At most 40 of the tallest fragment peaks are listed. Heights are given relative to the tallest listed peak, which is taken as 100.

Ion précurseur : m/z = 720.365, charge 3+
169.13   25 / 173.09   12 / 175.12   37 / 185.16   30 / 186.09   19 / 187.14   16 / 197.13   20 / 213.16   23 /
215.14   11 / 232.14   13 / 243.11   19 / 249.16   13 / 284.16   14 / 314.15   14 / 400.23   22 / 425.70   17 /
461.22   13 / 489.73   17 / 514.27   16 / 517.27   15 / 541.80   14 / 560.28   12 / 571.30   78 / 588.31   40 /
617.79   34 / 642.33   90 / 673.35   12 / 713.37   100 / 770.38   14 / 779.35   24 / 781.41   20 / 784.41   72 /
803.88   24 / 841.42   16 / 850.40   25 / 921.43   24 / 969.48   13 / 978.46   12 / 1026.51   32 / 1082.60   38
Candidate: VLPVSGPPEDAAGGQAAAGNGPAR, 90%
Mods: none
Calculated mass: 2158.0767 Da
Matched intensity: 61%
Bond coverage: 11 of 23
Source protein: PAS domain-containing protein (FRAAL5693, Q0RDZ1)
Protein positions: 219-242
Organism: Frankia alni
Neutral mass: 2158.073 Da
Residues whose order the peaks leave open: V1-L2, P3-G6, P7-A12, G14-Q15, G21-A23
Peak annotations: 169.13 PV-CO internal | 175.12 y_1 | 185.16 a_2 | 186.09 GQ internal | 197.13 PV internal | 213.16 b_2 | 243.11 GGQ internal | 284.16 PVS internal | 314.15 AGGQ internal | 400.23 y_4 | 514.27 y_5 | 571.30 y_6 | 642.33 y_7 | 713.37 y_8 | 784.41 y_9 | 803.88 y_18 2+ | 969.48 y_11 | 1026.51 y_12

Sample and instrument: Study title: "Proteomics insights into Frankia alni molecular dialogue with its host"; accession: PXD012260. Species sampled: Frankia alni ACN14a. Sample details: strain: ACN14a. Peptides were produced with trypsin as the protease. Data were collected on Q Exactive.